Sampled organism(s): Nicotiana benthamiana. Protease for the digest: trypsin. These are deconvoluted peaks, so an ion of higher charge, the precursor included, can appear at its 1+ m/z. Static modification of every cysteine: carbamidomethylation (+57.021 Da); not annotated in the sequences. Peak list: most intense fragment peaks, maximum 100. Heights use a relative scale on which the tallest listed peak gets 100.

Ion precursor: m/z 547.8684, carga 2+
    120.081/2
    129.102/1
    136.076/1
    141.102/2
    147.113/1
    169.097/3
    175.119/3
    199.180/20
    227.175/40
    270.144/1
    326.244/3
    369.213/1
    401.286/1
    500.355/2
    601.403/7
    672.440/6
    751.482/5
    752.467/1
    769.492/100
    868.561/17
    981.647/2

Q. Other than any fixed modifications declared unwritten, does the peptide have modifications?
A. None to report.

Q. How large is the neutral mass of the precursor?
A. Result 1093.722 Da; calc: (m/z − 1.00728) × 2.

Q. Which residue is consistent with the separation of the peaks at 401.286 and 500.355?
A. Difference 99.069, in line with valine (V) (residue mass 99.068).

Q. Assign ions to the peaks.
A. 175.119 y1; 401.286 y3; 500.355 y4; 601.403 y5; 672.440 y6; 769.492 y7; 868.561 y8; 981.647 y9; 227.175 b2; 326.244 b3; 751.482 y7-H2O; 752.467 y7-NH3; 199.180 a2; 141.102 internal-PA-CO; 169.097 internal-PA; 270.144 internal-PAT; 369.213 internal-VPAT

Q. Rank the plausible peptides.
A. ILVPATVLLR (0.99)

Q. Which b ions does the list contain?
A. b2 and b3.